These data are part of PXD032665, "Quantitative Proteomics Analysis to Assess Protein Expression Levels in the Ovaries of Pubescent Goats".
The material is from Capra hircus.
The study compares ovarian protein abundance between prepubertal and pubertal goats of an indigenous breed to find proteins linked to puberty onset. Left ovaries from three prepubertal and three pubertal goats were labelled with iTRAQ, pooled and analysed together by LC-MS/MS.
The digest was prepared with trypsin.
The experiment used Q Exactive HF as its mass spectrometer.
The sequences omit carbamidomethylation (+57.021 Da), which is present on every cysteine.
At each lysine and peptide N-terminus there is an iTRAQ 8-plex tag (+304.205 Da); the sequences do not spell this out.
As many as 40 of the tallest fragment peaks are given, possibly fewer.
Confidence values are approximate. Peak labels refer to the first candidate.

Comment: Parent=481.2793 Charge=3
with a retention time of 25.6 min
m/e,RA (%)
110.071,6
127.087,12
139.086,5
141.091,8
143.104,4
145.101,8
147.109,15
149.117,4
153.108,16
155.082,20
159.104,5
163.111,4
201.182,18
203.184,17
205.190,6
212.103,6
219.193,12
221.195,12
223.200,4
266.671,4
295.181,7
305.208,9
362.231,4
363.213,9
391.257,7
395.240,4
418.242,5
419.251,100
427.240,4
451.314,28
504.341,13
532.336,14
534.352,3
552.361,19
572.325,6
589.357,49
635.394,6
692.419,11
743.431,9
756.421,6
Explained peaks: y1 +K 451.314, y2 +T 552.361, y4 +GM(ox) 756.421, y5²⁺ +P 427.240, b1 +N 419.251, b2 +L 532.336, b3 +G 589.357, b5 +PG 743.431, y2-H2O 534.352, y3-CH4SO 635.394, y4-CH4SO 692.419, y5-CH4SO²⁺ 395.240, b3-NH3 572.325, a1 391.257, a2 504.341, internal GP-CO 127.087, internal GP 155.082, internal GPG 212.103, whole tag 305.208
Best match: NLGPGM(ox)TK [near certain, 99%]
Modified residues: oxidation on M6; Calculated monoisotopic mass: 1440.8220 Da; Explained intensity: 65%; Bond coverage: 7 of 7; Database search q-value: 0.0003; Measured neutral mass: 1440.816 Da